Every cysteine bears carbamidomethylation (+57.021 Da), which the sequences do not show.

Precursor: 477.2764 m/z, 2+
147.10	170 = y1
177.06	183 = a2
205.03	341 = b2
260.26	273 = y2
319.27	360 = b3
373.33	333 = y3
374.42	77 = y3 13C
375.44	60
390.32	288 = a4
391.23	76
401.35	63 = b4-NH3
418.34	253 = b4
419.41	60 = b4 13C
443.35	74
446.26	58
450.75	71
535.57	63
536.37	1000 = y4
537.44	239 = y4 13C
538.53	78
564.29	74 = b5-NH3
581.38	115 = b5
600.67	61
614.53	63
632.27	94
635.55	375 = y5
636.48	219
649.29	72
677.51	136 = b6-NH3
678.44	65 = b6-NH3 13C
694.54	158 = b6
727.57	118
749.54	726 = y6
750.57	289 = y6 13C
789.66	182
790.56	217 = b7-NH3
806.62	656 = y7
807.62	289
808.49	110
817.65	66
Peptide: FGNVYILK, very strong
Chemical formula: C47H72N10O11 | Explained intensity: 79% | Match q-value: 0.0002 | Neutral mass: 952.538 Da | Residues whose order the peaks leave open: none

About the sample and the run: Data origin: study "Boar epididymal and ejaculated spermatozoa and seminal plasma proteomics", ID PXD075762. The sample was prepared from Sus scrofa domesticus. Digestion enzyme: trypsin. The spectra come from LTQ Orbitrap Velos, and fragmentation was by CID. Fragment tolerance: 0.5 m/z.